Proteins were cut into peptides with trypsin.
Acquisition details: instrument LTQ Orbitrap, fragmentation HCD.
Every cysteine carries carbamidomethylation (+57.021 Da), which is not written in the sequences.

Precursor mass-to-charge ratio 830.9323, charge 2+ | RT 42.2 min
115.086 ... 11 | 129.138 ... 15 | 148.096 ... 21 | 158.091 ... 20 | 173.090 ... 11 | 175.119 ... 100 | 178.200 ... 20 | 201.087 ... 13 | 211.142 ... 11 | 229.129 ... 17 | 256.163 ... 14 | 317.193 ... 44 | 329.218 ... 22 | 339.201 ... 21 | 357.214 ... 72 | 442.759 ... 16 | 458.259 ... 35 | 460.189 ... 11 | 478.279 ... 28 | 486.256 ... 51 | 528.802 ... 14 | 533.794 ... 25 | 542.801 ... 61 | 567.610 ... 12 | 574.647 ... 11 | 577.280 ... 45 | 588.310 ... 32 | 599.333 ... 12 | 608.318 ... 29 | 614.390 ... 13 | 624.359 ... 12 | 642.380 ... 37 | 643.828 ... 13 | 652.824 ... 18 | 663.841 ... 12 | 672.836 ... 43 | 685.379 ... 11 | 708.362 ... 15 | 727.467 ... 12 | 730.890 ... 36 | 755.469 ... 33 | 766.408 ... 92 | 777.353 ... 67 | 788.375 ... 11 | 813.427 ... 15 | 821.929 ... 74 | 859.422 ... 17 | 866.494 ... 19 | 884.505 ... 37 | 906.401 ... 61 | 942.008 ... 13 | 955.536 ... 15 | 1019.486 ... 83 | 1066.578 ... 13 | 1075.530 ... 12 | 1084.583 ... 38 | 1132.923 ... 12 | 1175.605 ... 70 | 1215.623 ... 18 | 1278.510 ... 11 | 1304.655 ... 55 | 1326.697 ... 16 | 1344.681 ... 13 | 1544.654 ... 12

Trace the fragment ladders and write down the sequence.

Precursor m/z 830.9323, charge 2+, neutral mass 1659.850 Da.

Reading the y ions from the C-terminus, with water plus a proton (19.018) as the start:
y1 175.119: +156.101 = R
y3 317.193: +142.074 = tentatively A + A
y5 577.280: +260.087 = a gap that fits E + M (order open)
y7 777.353: +200.073 = a gap that fits A + E (order open)
y8 906.401: +129.048 = E
y9 1019.486: +113.085 = L/I
y10 1175.605: +156.119 = K(+28.03)
y11 1304.655: +129.050 = E
From the final y ion to the whole peptide (MH+): 356.20 = residues not identified by this step

b ions: N-terminus first, starting mass one proton (1.007):
b2 201.087: +200.080 = a gap that fits A + E (order open)
b3 357.214: +156.127 = K(+28.03)
b4 486.256: +129.042 = E
b5 642.380: +156.124 = K(+28.03)
b6 755.469: +113.089 = L/I
b7 884.505: +129.036 = E
b8 955.536: +71.031 = A
b9 1084.583: +129.047 = E
b10 1215.623: +131.040 = M
b11 1344.681: +129.058 = E
Last b ion to whole peptide (MH+, less water): 298.17 = residues not identified by this step

That gives <200.080>K[+28.0313]EK[+28.0313]LEAEME<142.074>R; these steps do not settle the rest. L is written for L/I.

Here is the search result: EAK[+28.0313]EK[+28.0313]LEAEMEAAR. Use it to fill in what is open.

Gap 200.080 -> EA (200.080)
Gap 142.074 -> AA (142.074)
Peptide mass: 1659.850 Da (calculated).

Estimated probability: 90%
Fragment matches:
m/z 175.119: y1
m/z 766.408: y13^2+
m/z 1019.486: y9
m/z 821.929: precursor-H2O^2+
m/z 357.214: b3
m/z 1175.605: y10
m/z 777.353: y7
m/z 542.801: b9^2+
m/z 906.401: y8
m/z 1304.655: y11
m/z 486.256: b4
m/z 577.280: y5
m/z 317.193: y3
m/z 672.836: b11^2+
m/z 1084.583: b9
m/z 884.505: b7
m/z 642.380: b5
m/z 730.890: y12^2+
m/z 458.259: a4
m/z 755.469: b6
m/z 588.310: y10^2+
m/z 608.318: b10^2+
m/z 478.279: b8^2+
m/z 533.794: b9-H2O^2+
m/z 329.218: a3
m/z 339.201: b3-H2O
m/z 158.091: y1-NH3
m/z 866.494: b7-H2O
m/z 1215.623: b10
m/z 652.824: y11^2+
m/z 229.129: y2-NH3
m/z 442.759: b7^2+
m/z 708.362: b12^2+
m/z 955.536: b8
m/z 614.390: a5
m/z 1066.578: b9-H2O
m/z 1344.681: b11
m/z 643.828: y11-H2O^2+
m/z 201.087: b2
m/z 624.359: b5-H2O
m/z 727.467: a6
m/z 663.841: b11-H2O^2+
m/z 173.090: a2